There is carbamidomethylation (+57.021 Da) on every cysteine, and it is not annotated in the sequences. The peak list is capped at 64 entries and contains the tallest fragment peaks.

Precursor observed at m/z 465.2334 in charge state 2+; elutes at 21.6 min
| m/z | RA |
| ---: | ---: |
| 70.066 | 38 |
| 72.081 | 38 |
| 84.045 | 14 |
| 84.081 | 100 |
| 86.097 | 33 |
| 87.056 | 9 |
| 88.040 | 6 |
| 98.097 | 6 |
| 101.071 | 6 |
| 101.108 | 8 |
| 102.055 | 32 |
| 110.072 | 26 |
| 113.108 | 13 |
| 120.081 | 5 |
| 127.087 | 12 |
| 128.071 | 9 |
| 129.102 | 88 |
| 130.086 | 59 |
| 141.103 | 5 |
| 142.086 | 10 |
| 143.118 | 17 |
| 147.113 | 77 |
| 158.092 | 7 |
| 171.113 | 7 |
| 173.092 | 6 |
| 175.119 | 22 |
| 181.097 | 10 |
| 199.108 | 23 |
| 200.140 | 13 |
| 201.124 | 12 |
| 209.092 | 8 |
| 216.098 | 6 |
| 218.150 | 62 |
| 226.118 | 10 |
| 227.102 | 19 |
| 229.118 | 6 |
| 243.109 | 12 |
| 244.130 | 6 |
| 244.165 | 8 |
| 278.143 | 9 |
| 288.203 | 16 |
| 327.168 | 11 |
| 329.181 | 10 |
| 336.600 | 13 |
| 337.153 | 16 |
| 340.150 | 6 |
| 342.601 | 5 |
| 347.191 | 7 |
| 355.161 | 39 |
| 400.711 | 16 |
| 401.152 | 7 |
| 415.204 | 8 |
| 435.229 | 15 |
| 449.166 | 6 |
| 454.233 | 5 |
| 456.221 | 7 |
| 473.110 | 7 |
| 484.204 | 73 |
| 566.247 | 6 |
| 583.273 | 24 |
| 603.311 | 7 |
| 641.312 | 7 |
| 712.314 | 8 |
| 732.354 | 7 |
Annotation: 218.15 -> y2+ +KA; 347.19 -> y3+ +E; 355.16 -> b3+ +QEP; 484.20 -> b4+ +E; 583.27 -> b5+ +V; 712.31 -> b6+ +E; 200.14 -> y2-H2O+; 201.12 -> y2-NH3+; 329.18 -> y3-H2O+; 337.15 -> b3-H2O+; 566.25 -> b5-NH3+; 101.07 -> a1+; 327.17 -> a3+; 70.07 -> Imm-P; 72.08 -> Imm-V; 84.05 -> Imm-E-H2O; 84.08 -> Imm-K-NH3; 101.11 -> Imm-K; 102.06 -> Imm-E
Shortlist:
  QEPEVEKA 0.75
  QPEEVEKA 0.10
The order of two neighbouring residues is in doubt.
Measured neutral mass: 928.452 Da

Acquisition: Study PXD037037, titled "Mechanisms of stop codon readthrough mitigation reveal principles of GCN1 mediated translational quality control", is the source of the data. Organisms in this study: Caenorhabditis elegans and Homo sapiens. The peptides result from digestion with trypsin. Fragment spectra were generated by HCD and measured on Q Exactive HF.